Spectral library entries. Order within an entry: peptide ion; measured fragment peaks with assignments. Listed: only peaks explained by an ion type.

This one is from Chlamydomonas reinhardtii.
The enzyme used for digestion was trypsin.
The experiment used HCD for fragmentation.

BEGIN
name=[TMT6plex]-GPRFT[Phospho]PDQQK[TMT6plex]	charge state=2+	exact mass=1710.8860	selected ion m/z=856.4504
mass: 230.169 | y: 505 | label: intact tag
mass: 287.190 | y: 18 | label: b1
mass: 376.274 | y: 152 | label: y1
mass: 487.306 | y: 21 | label: y2-NH3
mass: 504.333 | y: 61 | label: y2
mass: 540.343 | y: 79 | label: b3
mass: 614.380 | y: 51 | label: y3-H2O
mass: 615.361 | y: 72 | label: y3-NH3
mass: 632.389 | y: 275 | label: y3
mass: 670.386 | y: 18 | label: b4-NH3
mass: 729.401 | y: 16 | label: y4-H2O
mass: 730.393 | y: 22 | label: y4-NH3
mass: 747.417 | y: 22 | label: y4
mass: 770.447 | y: 683 | label: b5-H3PO4
mass: 807.458 | y: 999 | label: p-H3PO4 2+
mass: 826.457 | y: 39 | label: y5-H2O
mass: 844.468 | y: 383 | label: y5
mass: 927.510 | y: 19 | label: y6-H3PO4
mass: 982.526 | y: 184 | label: b7-H3PO4
mass: 1074.583 | y: 15 | label: y7-H3PO4
END
Chance of being right: 99%

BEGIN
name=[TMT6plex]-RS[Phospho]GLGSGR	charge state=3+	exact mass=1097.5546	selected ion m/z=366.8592
mass: 112.087 | y: 181 | label: Imm-R-NH3
mass: 145.060 | y: 58 | label: int(GS)
mass: 158.092 | y: 230 | label: y1-NH3
mass: 160.089 | y: 70 | label: y3 2+
mass: 175.119 | y: 238 | label: y1
mass: 193.639 | y: 443 | label: b1 2+
mass: 215.113 | y: 117 | label: y2-NH3
mass: 228.149 | y: 330 | label: b2-H3PO4 2+
mass: 230.169 | y: 64 | label: intact tag
mass: 232.140 | y: 117 | label: y2
mass: 256.660 | y: 95 | label: b3-H3PO4 2+
mass: 277.138 | y: 100 | label: b2 2+
mass: 302.145 | y: 63 | label: y3-NH3
mass: 319.171 | y: 194 | label: y3
mass: 334.199 | y: 765 | label: p-H3PO4 3+
mass: 358.182 | y: 81 | label: y4-H2O
mass: 359.167 | y: 104 | label: y4-NH3
mass: 376.193 | y: 999 | label: y4
mass: 385.228 | y: 58 | label: b6-H3PO4 2+
mass: 413.741 | y: 66 | label: b7-H3PO4 2+
mass: 489.276 | y: 103 | label: y5
mass: 546.298 | y: 238 | label: y6
mass: 615.319 | y: 122 | label: y7-H3PO4
END
Chance of being right: 99%

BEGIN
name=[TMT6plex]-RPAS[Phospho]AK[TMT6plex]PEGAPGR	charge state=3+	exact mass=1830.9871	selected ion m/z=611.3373
mass: 112.087 | y: 43 | label: Imm-R-NH3
mass: 155.081 | y: 18 | label: int(PG)
mass: 158.092 | y: 23 | label: y1-NH3
mass: 175.118 | y: 107 | label: y1
mass: 230.169 | y: 121 | label: intact tag
mass: 312.165 | y: 92 | label: y3-NH3
mass: 312.193 | y: 28 | label: b4-H3PO4 2+
mass: 329.192 | y: 62 | label: y3
mass: 386.270 | y: 180 | label: b1
mass: 457.250 | y: 148 | label: y5
mass: 520.804 | y: 26 | label: y8 2+
mass: 526.341 | y: 72 | label: b6-H3PO4 2+
mass: 556.322 | y: 59 | label: y9 2+
mass: 578.675 | y: 999 | label: p-H3PO4 3+
mass: 590.833 | y: 49 | label: y10-H3PO4 2+
mass: 623.381 | y: 42 | label: b4-H3PO4
mass: 639.388 | y: 48 | label: b8-H3PO4 2+
mass: 667.897 | y: 28 | label: b9-H3PO4 2+
mass: 674.878 | y: 219 | label: y12-H3PO4 2+
mass: 683.344 | y: 181 | label: y7
mass: 694.414 | y: 21 | label: b5-H3PO4
mass: 703.417 | y: 52 | label: b10-H3PO4 2+
END
Chance of being right: 99%

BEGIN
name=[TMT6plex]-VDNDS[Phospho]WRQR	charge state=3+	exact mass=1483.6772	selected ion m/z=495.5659
mass: 112.086 | y: 175 | label: Imm-R-NH3
mass: 157.107 | y: 58 | label: y1-H2O
mass: 158.092 | y: 201 | label: y1-NH3
mass: 175.118 | y: 699 | label: y1
mass: 230.169 | y: 999 | label: intact tag
mass: 303.177 | y: 77 | label: y2
mass: 323.181 | y: 81 | label: y4 2+
mass: 329.237 | y: 60 | label: b1
mass: 357.692 | y: 156 | label: y5-H3PO4 2+
mass: 444.264 | y: 328 | label: b2
mass: 462.904 | y: 426 | label: p-H3PO4 3+
mass: 472.225 | y: 290 | label: y7-H3PO4 2+
mass: 558.308 | y: 133 | label: b3
mass: 673.327 | y: 54 | label: b4
END
Chance of being right: 99%

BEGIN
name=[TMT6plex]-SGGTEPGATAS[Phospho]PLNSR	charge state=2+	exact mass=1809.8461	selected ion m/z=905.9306
mass: 112.086 | y: 40 | label: Imm-R-NH3
mass: 158.091 | y: 38 | label: y1-NH3
mass: 175.118 | y: 155 | label: y1
mass: 230.169 | y: 244 | label: intact tag
mass: 262.149 | y: 131 | label: y2
mass: 289.206 | y: 31 | label: a1
mass: 317.200 | y: 113 | label: b1
mass: 327.163 | y: 16 | label: int(PGAT)
mass: 359.165 | y: 22 | label: y3-NH3
mass: 376.192 | y: 69 | label: y3
mass: 431.243 | y: 29 | label: b3
mass: 504.296 | y: 80 | label: a4
mass: 532.289 | y: 125 | label: b4
mass: 568.320 | y: 23 | label: y5-H2O
mass: 569.302 | y: 22 | label: y5-NH3
mass: 586.327 | y: 469 | label: y5
mass: 633.336 | y: 204 | label: a5
mass: 643.322 | y: 37 | label: b5-H2O
mass: 661.331 | y: 455 | label: b5
mass: 726.385 | y: 29 | label: y7-H3PO4
mass: 815.406 | y: 80 | label: b7
mass: 827.436 | y: 25 | label: y8-H3PO4
mass: 856.936 | y: 999 | label: p-H3PO4 2+
mass: 886.444 | y: 106 | label: b8
mass: 955.499 | y: 20 | label: y10-H3PO4
mass: 969.479 | y: 36 | label: b9-H2O
mass: 987.486 | y: 129 | label: b9
mass: 1052.542 | y: 428 | label: y11-H3PO4
mass: 1058.523 | y: 37 | label: b10
mass: 1127.542 | y: 150 | label: b11-H3PO4
mass: 1396.675 | y: 42 | label: y15-H3PO4
END
Chance of being right: 99%